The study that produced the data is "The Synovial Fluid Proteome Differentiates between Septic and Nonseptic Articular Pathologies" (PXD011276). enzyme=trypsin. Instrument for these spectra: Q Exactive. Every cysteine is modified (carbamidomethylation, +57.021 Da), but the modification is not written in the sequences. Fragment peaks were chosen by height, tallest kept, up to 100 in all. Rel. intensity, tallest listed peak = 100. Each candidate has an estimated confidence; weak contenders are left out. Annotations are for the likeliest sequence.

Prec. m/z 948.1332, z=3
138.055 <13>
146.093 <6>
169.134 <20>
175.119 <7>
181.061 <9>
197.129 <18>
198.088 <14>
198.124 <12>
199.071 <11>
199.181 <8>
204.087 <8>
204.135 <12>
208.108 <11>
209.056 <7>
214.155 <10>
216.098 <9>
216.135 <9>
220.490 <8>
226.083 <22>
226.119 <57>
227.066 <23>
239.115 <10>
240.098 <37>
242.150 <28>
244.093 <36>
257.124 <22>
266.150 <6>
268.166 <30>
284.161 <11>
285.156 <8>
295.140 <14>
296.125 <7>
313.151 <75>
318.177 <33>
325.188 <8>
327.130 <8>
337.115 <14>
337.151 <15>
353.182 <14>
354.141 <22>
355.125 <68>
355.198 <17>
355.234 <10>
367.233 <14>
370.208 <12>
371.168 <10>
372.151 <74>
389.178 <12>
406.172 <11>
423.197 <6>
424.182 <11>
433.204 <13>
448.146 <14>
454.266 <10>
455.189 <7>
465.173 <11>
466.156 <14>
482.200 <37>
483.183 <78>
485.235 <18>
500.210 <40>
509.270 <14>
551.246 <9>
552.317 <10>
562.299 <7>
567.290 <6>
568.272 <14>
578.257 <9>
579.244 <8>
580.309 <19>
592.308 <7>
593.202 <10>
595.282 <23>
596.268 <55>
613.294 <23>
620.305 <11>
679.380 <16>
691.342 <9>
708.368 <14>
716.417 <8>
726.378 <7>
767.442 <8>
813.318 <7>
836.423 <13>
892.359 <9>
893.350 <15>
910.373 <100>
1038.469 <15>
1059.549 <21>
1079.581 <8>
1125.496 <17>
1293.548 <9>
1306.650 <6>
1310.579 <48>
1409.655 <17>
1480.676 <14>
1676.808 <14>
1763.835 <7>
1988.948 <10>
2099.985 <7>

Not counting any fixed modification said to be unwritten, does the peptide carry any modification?
None.

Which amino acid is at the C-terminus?
Lysine, i.e. K.

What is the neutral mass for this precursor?
2841.378 Da, the result of (m/z minus 1.00728) times 3.

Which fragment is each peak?
204.135 is y2; 318.177 is y3; 433.204 is y4; 596.268 is y5; 813.318 is y7; 910.373 is y8; 1038.469 is y9; 1125.496 is y10; 1310.579 is y12; 1409.655 is y13; 1480.676 is y14; 1676.808 is y16; 1763.835 is y17; 1988.948 is y19; 244.093 is b2; 372.151 is b3; 500.210 is b4; 613.294 is b5; 726.378 is b6; 578.257 is y5-H2O; 579.244 is y5-NH3; 892.359 is y8-H2O; 893.350 is y8-NH3; 1293.548 is y12-NH3; 2099.985 is y20-NH3; 226.083 is b2-H2O; 227.066 is b2-NH3; 354.141 is b3-H2O; 355.125 is b3-NH3; 482.200 is b4-H2O; 483.183 is b4-NH3; 595.282 is b5-H2O; 708.368 is b6-H2O; 836.423 is b7-H2O; 216.098 is a2; 169.134 is int. PV-CO; 197.129 is int. PV; 198.124 is int. QP-CO; 214.155 is int. QI-CO; 216.135 is int. SK; 226.119 is int. QP; 242.150 is int. QI; 257.124 is int. QQ; 266.150 is int. SPV-H2O; 268.166 is int. PVA; 284.161 is int. SPV; 285.156 is int. VGQ; 295.140 is int. PQS-H2O; 313.151 is int. PQS; 355.198 is int. SPVA; 355.234 is int. QII; 367.233 is int. PVAV; 370.208 is int. QQI; 485.235 is int. DQQI; 509.270 is int. PQSPV; 552.317 is int. PVAVGQ; 580.309 is int. PQSPVA; 593.202 is int. PGCYD

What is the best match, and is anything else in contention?
QDQQIIQPQSPVAVGQSKPGCYDNGK (high)

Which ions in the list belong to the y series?
y2, y3, y4, y5, y7, y8, y9, y10, y12, y13, y14, y16, y17 and y19.

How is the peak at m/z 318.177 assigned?
It is y3 at m/z 318.177: the last 3 residues (NGK), charge 1+.

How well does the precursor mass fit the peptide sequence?
The calculated value is m/z 948.1311, and the resulting error is +2.2 ppm.